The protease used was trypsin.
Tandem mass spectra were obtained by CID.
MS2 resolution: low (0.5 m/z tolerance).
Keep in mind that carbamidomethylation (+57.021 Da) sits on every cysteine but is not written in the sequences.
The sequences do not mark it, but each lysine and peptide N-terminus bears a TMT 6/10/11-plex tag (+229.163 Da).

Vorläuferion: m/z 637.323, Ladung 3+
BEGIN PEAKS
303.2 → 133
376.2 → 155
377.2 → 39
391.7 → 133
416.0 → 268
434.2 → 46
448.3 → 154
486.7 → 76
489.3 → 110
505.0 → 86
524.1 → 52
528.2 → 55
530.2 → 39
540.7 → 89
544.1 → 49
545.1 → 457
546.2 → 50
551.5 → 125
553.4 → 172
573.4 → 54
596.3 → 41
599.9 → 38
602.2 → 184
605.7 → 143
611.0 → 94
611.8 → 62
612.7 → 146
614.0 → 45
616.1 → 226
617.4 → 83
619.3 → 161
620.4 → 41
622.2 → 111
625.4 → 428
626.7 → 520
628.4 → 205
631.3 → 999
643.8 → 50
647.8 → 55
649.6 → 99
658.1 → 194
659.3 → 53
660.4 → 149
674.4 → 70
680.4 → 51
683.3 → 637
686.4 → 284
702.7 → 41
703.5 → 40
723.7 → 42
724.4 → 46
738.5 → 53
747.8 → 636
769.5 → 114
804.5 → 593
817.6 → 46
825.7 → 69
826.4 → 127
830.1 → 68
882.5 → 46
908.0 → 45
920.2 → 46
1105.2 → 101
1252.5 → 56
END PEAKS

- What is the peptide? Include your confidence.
  TVDSPTCDFLELQR, 99%

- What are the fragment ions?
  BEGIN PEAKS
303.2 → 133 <y2 or a1>
376.2 → 155 <?>
377.2 → 39 <?>
391.7 → 133 <?>
416.0 → 268 <y3>
434.2 → 46 <?>
448.3 → 154 <?>
486.7 → 76 <b7-H2O++>
489.3 → 110 <?>
505.0 → 86 <?>
524.1 → 52 <?>
528.2 → 55 <?>
530.2 → 39 <?>
540.7 → 89 <y8++>
544.1 → 49 <b8-H2O++>
545.1 → 457 <y4 or b3>
546.2 → 50 <?>
551.5 → 125 <?>
553.4 → 172 <b8++>
573.4 → 54 <?>
596.3 → 41 <?>
599.9 → 38 <?>
602.2 → 184 <?>
605.7 → 143 <?>
611.0 → 94 <?>
611.8 → 62 <?>
612.7 → 146 <?>
614.0 → 45 <?>
616.1 → 226 <?>
617.4 → 83 <?>
619.3 → 161 <?>
620.4 → 41 <?>
622.2 → 111 <?>
625.4 → 428 <?>
626.7 → 520 <b9++>
628.4 → 205 <?>
631.3 → 999 <precursor-H2O+++>
643.8 → 50 <?>
647.8 → 55 <?>
649.6 → 99 <?>
658.1 → 194 <y5>
659.3 → 53 <y5 13C>
660.4 → 149 <?>
674.4 → 70 <?>
680.4 → 51 <?>
683.3 → 637 <y11++ or b10++>
686.4 → 284 <?>
702.7 → 41 <?>
703.5 → 40 <?>
723.7 → 42 <?>
724.4 → 46 <?>
738.5 → 53 <?>
747.8 → 636 <b11++>
769.5 → 114 <?>
804.5 → 593 <b12++>
817.6 → 46 <?>
825.7 → 69 <?>
826.4 → 127 <?>
830.1 → 68 <?>
882.5 → 46 <?>
908.0 → 45 <?>
920.2 → 46 <y7>
1105.2 → 101 <b8>
1252.5 → 56 <b9>
END PEAKS

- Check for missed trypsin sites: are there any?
  None were missed.

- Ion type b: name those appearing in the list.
  b8, b9, b11 and b12.